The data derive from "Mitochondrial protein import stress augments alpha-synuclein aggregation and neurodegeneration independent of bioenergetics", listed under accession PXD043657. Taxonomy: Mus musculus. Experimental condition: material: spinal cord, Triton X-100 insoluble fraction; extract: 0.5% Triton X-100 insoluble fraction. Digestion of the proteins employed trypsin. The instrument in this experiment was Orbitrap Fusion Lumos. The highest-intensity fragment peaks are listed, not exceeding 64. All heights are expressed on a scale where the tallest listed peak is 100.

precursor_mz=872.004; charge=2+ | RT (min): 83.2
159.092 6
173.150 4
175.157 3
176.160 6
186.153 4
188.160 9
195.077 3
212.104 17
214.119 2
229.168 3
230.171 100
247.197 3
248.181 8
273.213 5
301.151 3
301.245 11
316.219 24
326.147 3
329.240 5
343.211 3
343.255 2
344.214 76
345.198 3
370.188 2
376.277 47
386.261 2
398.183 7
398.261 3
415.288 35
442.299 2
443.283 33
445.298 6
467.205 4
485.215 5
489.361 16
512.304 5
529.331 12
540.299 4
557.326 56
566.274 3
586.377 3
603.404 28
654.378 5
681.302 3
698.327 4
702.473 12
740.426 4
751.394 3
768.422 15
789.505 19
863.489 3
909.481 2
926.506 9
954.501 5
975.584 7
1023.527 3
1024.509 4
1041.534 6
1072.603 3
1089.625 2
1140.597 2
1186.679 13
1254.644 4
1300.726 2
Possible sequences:
1. (tmt)-NVNPNWSVNIK(tmt), firm
Monoisotopic mass: 1741.9881 Da | Intensity explained: 85% | Backbone bonds with an ion: 10 of 10 | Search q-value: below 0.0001 | Source protein: Serine/threonine-protein kinase DCLK2 (Dclk2, Q6PGN3) | Taxon: Mus musculus | Observed mass: 1741.993 Da | Residues the ladder does not order: none
Ion assignments:
159.09  immonium W
212.10  NP internal
214.12  VN internal
230.17  whole tag
301.15  SVN internal
316.22  a1
326.15  NPN internal
344.21  b1
376.28  y1
398.18  PNW internal
415.29  a2
443.28  b2
485.22  PNWS internal
489.36  y2
529.33  a3
540.30  b3-NH3
557.33  b3
586.38  y3-NH3
603.40  y3
654.38  b4
698.33  PNWSVN internal
702.47  y4
740.43  a5
751.39  b5-NH3
768.42  b5
789.51  y5
863.49  p-NH3²⁺
926.51  a6
954.50  b6
975.58  y6
1023.53  b7-H2O
1024.51  b7-NH3
1041.53  b7
1072.60  y7-NH3
1089.63  y7
1140.60  b8
1186.68  y8
1254.64  b9
1300.73  y9